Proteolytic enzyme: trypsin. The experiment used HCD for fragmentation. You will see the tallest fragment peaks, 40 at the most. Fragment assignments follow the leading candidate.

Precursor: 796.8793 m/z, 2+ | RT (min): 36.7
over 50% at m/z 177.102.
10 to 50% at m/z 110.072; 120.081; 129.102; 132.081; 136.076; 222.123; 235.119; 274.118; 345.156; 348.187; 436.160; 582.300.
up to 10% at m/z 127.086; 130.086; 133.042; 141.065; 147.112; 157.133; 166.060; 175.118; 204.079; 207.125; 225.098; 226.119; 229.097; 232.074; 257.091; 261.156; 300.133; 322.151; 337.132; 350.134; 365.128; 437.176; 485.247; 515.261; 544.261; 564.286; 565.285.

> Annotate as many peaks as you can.
y1 147.112
y2 261.156
y3 348.187
y4 485.247
y5 582.300
b2 365.128
b3 436.160
y1-H2O 129.102
y1-NH3 130.086
y5-H2O 564.286
a1 177.102
a2 337.132
internal C[Carbamidomethyl]A-CO 204.079
internal PH-CO 207.125
internal HS 225.098
internal C[Carbamidomethyl]A 232.074
internal PH 235.119
internal PHS 322.151
internal C[Carbamidomethyl]AL 345.156
internal DYA 350.134
immonium H 110.072
immonium F 120.081
immonium C(cam) 133.042
immonium Y 136.076

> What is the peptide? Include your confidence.
#1 [Carbamidomethyl]-FC[Carbamidomethyl]ALIDYAPHSNK (confidence 90%)

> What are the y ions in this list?
y1, y2, y3, y4 and y5.

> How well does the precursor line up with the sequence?
The error is -0.8 ppm relative to the theoretical m/z of 796.8799.

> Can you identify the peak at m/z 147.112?
What appears at m/z 147.112 is y1, namely the last residue (K), charge 1+.

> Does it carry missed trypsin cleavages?
Zero missed sites.